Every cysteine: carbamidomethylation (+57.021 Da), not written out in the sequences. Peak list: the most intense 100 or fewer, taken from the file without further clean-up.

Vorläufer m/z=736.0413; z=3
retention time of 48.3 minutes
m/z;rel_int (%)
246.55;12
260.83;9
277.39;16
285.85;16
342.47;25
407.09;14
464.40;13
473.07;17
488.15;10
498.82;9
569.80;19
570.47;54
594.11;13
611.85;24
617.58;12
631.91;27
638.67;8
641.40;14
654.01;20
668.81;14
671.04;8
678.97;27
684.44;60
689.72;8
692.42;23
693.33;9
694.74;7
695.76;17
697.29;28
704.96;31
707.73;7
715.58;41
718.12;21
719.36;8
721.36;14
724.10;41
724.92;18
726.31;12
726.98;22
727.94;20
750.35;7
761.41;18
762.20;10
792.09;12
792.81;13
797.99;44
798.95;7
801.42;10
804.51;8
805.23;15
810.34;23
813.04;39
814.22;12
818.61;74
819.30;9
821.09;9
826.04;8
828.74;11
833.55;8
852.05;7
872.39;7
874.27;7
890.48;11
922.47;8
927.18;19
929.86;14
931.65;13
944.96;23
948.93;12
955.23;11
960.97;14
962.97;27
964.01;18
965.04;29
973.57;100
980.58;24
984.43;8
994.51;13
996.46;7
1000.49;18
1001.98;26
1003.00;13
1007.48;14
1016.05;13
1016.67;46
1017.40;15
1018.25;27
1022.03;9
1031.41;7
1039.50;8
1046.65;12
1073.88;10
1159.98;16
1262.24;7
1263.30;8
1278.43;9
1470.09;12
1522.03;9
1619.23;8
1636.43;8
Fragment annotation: 570.47 y5, 285.85 y5^2+, 684.44 y6, 724.10 y12^2+, 797.99 y13^2+, 973.57 y16^2+, 874.27 b7, 631.91 b10^2+, 697.29 b11^2+, 818.61 b13^2+, 931.65 b15^2+, 1016.67 b17^2+, 715.58 y12-H2O^2+, 984.43 b8-H2O, 922.47 b15-H2O^2+, 473.07 y8^2+ or y4
Call: LFSTYFDKFLMENPQVAR
How sure: 99%
Modifications: none | Chemical formula: C103H152N24O28S | Monoisotopic mass: 2205.0929 Da | Error: +4.2 ppm | Explained intensity: 33% | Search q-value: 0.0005 | Protein: DNA gyrase subunit B (gyrB, A0A2T5IIJ3) | Residues: 363-380 | Measured neutral mass: 2205.102 Da

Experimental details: The specimen is from Trichococcus patagoniensis. Sample conditions: strain: DSM 18806T; material: cells; treatment: growth at 30 °C; extract: French press lysate, in-gel tryptic digest; fraction: gel slice a. Cleavage enzyme: trypsin. These are CID spectra acquired on LTQ Orbitrap. Expect fragment mass errors of up to 0.5 m/z.